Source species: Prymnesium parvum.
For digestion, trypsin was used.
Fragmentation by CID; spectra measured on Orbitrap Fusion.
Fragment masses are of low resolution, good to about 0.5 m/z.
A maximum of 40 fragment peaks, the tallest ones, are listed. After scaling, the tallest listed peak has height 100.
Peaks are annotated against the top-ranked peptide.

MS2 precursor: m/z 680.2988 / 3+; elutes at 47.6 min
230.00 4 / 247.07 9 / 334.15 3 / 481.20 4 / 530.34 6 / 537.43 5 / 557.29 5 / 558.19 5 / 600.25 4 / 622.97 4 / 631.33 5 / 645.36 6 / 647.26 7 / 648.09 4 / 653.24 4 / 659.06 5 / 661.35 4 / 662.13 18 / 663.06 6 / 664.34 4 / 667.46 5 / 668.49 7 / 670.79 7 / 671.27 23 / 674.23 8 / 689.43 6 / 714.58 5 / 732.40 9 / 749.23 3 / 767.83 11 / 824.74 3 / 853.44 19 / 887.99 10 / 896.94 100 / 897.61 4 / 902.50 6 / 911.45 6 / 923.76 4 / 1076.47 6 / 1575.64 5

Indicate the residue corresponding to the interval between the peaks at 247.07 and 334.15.
It works out to 87.08, which fits serine (S) (residue mass 87.03).

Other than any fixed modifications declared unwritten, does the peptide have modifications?
Yes, the following: oxidation on M2.

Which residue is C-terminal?
Lysine (K)

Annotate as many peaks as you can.
y9 at 1076.47 | y13^2 at 732.40 | y14^2 at 767.83 | y15^2 at 824.74 | y16^2 at 853.44 | y17^2 at 896.94 | b2 at 247.07 | b3 at 334.15 | b17^2 at 911.45 | y17-H2O^2 at 887.99 | b13-H2O^2 at 622.97 | b17-H2O^2 at 902.50 | precursor-H2O^3 at 674.23

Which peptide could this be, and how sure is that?
VM[Oxidation]SGNASSGRPMAWEEDAK (98%)

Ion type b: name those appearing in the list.
b2, b3 and b17.

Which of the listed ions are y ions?
y9, y13, y14, y15, y16 and y17.

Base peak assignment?
The m/z 896.94 peak is y17^2, meaning the last 17 residues (SGNASSGRPMAWEEDAK), charge 2+.

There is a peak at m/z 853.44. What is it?
m/z 853.44 is due to y16^2, that is, the last 16 residues (GNASSGRPMAWEEDAK), charge 2+.